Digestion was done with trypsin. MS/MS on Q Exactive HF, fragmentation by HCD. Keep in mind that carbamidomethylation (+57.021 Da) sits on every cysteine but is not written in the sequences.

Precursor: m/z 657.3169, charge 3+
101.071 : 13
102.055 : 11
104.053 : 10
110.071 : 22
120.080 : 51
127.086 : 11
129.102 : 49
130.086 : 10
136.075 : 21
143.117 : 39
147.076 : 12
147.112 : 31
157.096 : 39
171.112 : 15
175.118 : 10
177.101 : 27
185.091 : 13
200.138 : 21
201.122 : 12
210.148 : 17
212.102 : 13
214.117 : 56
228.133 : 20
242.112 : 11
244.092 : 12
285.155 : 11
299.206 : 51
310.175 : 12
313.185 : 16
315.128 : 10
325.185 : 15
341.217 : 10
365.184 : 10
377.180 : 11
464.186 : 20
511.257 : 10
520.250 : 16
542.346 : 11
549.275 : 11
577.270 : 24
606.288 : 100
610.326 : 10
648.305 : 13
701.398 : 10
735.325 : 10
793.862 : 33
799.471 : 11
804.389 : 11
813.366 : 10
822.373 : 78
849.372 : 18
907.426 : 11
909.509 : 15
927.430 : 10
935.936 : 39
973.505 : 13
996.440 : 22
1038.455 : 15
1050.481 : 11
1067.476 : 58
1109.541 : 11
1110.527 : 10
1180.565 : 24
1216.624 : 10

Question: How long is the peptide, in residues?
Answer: 20 residues in total.

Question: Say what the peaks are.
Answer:
147.112 → y1
365.184 → y3
606.288 → y6
735.325 → y7
849.372 → y8
996.440 → y9
1067.476 → y10
1180.565 → y11
793.862 → y15(2+)
822.373 → y16(2+)
907.426 → y18(2+)
935.936 → y19(2+)
157.096 → b2
214.117 → b3
130.086 → y1-17
813.366 → y16-18(2+)
927.430 → y19-17(2+)
129.102 → a2
143.117 → int GI-28
171.112 → int GI
228.133 → int GGI
242.112 → int PGS
244.092 → int NE
285.155 → int GGIG
325.185 → int GIGP
520.250 → int PDGHI
102.055 → E immonium
104.053 → M immonium
110.071 → H immonium
120.080 → F immonium

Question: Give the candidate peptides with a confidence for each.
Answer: VGGIGPDGHIAFNEPGSSMK
How sure: 99%

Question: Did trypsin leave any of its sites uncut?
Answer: Missed sites: 0.

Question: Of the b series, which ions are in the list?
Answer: b2 and b3.

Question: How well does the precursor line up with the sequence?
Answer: With a calculated m/z of 657.3194, the error comes to -3.8 ppm.

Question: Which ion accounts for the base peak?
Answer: m/z 606.288 is labelled y6, which refers to the last 6 residues (PGSSMK), charge 1+.